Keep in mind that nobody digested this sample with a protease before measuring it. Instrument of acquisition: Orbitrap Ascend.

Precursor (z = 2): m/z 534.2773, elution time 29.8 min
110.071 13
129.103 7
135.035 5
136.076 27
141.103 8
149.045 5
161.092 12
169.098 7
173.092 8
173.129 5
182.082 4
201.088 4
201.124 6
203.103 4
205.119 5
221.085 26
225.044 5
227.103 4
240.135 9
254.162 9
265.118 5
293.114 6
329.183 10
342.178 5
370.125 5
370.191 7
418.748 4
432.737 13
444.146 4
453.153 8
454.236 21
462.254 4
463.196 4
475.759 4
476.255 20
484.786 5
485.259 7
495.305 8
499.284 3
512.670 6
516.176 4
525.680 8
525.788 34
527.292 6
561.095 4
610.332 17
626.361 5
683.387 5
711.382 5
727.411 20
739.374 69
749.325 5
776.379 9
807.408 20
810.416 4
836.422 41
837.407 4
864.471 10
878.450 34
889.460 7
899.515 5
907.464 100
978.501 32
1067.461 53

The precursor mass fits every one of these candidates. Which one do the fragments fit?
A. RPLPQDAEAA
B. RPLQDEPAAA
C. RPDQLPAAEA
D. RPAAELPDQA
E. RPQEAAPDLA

B, sequence RPLQDEPAAA. Looking at matched b and y ions, we get 5 for A, 11 for B, 3 for C, 2 for D and 2 for E.

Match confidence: 99%
Fragment assignments: int. PA-CO at 141.103, y2 at 161.092, int. PA at 169.098, int. EP at 227.103, int. PAA at 240.135, b2 at 254.162, y4 at 329.183, b6++ at 370.191, b8++ at 454.236, b4 at 495.305, b5 at 610.332, a6 at 711.382, b6 at 739.374, b7 at 836.422, b8-H2O at 889.460, b8 at 907.464, b9 at 978.501